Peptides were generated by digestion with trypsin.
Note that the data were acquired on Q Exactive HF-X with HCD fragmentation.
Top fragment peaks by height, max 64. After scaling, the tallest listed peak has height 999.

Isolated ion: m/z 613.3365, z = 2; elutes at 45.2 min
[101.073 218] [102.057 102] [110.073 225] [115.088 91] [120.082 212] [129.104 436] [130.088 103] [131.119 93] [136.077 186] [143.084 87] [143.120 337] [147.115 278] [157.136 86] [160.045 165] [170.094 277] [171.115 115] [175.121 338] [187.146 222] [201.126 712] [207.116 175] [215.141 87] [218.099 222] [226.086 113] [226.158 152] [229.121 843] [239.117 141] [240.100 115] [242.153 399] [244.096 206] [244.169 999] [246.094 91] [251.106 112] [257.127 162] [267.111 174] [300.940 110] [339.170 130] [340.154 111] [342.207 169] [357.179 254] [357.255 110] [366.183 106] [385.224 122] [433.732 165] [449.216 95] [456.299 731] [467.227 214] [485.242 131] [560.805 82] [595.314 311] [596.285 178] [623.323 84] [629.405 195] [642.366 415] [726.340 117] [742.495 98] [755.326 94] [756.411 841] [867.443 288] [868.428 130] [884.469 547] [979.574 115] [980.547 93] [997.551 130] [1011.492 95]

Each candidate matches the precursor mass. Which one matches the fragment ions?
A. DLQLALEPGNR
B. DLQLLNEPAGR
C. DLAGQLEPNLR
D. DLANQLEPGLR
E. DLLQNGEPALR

E. Looking at matched b and y ions, we get 5 for A, 5 for B, 5 for C, 3 for D and 8 for E.

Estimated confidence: 99%
Fragment ions: 175.121 y1 | 456.299 y4 | 642.366 y6 | 756.411 y7 | 884.469 y8 | 997.551 y9 | 229.121 b2 | 342.207 b3 | 867.443 y8-NH3 | 433.732 y8-H2O++ | 623.323 b6-H2O | 201.126 a2 | 101.073 Q immonium | 102.057 E immonium